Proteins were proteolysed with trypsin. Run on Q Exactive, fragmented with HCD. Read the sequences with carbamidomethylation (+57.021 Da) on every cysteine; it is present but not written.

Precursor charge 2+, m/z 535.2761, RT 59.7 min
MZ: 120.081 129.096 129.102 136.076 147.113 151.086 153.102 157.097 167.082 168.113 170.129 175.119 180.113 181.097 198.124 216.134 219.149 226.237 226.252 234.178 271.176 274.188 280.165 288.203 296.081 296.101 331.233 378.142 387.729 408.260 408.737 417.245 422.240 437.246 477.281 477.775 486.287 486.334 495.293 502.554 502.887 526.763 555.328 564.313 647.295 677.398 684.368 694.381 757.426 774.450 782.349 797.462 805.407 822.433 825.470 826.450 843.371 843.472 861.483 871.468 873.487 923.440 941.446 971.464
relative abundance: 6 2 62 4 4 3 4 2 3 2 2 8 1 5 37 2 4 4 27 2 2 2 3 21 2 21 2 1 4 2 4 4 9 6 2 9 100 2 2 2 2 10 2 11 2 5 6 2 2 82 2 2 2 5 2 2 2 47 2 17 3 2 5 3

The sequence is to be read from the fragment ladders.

Charge 2+ and m/z 535.2761 put the neutral mass of the precursor at 1068.538 Da.

y ladder from the C-terminus, baseline water + proton = 19.018:
y1 175.119: +156.101 = R
y2 288.203: +113.084 = L/I
y3 417.245: +129.042 = E
y4 564.313: +147.068 = F
y5 677.398: +113.085 = L/I
y6 774.450: +97.052 = P
y7 941.446: +166.996 = S(+79.97)
Gap between the last y ion and the whole peptide (MH+): 128.10 = K

b series, reading in from the N-terminus, initial value a proton (1.007):
b? 296.101: +295.094 = a gap of unknown composition
b? 782.349: +486.248 = a gap of unknown composition
From the final b ion to the whole peptide (MH+ minus water): 269.19 = tentatively L/I + R, order unknown

The peptide matched here is KS[+79.9663]PLFELR; its mass is calculated as 1068.537 Da. Caveat: nothing in these steps tells L from I.

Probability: 99%
Peak identities:
175.119,y(1)
288.203,y(2)
417.245,y(3)
564.313,y(4)
677.398,y(5)
774.450,y(6)
387.729,y(6)²⁺
941.446,y(7)
296.101,b(2)
782.349,b(6)
271.176,y(2)-NH3
757.426,y(6)-NH3
843.472,y(7)-H3PO4
923.440,y(7)-H2O
422.240,y(7)-H3PO4²⁺
198.124,b(2)-H3PO4
408.260,b(4)-H3PO4
555.328,b(5)-H3PO4
684.368,b(6)-H3PO4
797.462,b(7)-H3PO4
486.287,p-H3PO4²⁺
526.763,p-NH3²⁺
378.142,internal-S[+79.9663]PL
120.081,F immonium